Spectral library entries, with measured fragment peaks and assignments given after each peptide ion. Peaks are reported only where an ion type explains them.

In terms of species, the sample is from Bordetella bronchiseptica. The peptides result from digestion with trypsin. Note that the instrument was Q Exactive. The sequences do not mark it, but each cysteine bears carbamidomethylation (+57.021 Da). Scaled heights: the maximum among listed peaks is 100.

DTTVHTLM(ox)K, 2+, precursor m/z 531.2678
104.053	67	immonium M
110.072	89	immonium H
129.103	100	y(1)-H2O
130.086	39	y(1)-NH3
147.113	46	y(1)
189.087	60	a(2)
199.071	36	b(2)-H2O
217.081	34	b(2)
294.151	41	y(2)
300.120	86	b(3)-H2O
407.236	39	y(3)
508.284	45	y(4)
645.347	100	y(5)
Chance of being right: 99%

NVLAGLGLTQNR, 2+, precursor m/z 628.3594
157.134	11	internal LA-CO
158.092	6	y(1)-NH3
175.119	17	y(1)
185.129	9	internal LA
186.124	100	a(2)
214.119	58	b(2)
242.151	7	internal LAG
243.109	4	internal QN
272.135	4	y(2)-NH3
309.192	4	b(3)-H2O
327.204	22	b(3)
417.219	4	y(3)
518.268	10	y(4)
631.352	7	y(5)
688.373	28	y(6)
801.458	10	y(7)
858.479	37	y(8)
929.519	39	y(9)
1042.600	28	y(10)
Chance of being right: 99%

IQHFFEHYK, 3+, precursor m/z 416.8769
101.071	13	immonium Q
102.056	10	immonium E
110.072	100	immonium H
120.081	42	immonium F
129.103	36	y(1)-H2O
130.087	18	y(1)-NH3
136.076	38	immonium Y
147.113	20	y(1)
310.176	11	y(2)
447.234	9	y(3)
561.248	7	internal HFFE
870.423	7	y(6)
Chance of being right: 99%